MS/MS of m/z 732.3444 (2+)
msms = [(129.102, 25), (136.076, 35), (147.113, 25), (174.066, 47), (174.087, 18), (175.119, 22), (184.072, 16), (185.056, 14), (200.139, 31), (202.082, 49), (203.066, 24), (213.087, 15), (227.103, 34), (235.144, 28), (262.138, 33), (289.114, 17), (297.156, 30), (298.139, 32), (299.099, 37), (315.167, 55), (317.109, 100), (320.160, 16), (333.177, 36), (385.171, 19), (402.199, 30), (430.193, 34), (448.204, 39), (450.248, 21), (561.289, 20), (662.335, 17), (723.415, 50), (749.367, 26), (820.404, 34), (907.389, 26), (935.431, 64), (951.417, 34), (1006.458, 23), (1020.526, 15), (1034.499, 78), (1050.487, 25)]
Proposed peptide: DSNIVDASTLDADK (99%)
Modifications: none | Calculated mass: 1462.6787 Da | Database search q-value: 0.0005 | Precursor neutral mass: 1462.674 Da | Stretches of unproven order: D1-S2
Peak labels:
- y1-H2O, 129.102
- y1, 147.113
- int. SN-CO, 174.087
- int. SN-H2O, 184.072
- b2-H2O, 185.056
- int. SN, 202.082
- b2, 203.066
- y2, 262.138
- a3, 289.114
- b3-H2O, 299.099
- y3-H2O, 315.167
- b3, 317.109
- y3, 333.177
- a4, 402.199
- b4, 430.193
- y4, 448.204
- y5, 561.289
- y6, 662.335
- y7, 749.367
- y8, 820.404
- y9, 935.431
- y10, 1034.499

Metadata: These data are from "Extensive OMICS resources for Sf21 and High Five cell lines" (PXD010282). The study covers Spodoptera frugiperda and Trichoplusia ni. Sample conditions: strain: Sf21; material: cells; extract: tryptic peptides, high pH reversed-phase prefractionated; method: MaxQuant Andromeda peak list, HCD FTMS. Enzyme used for proteolysis: trypsin. These are deconvoluted peaks, so an ion of higher charge, the precursor included, can appear at its 1+ m/z.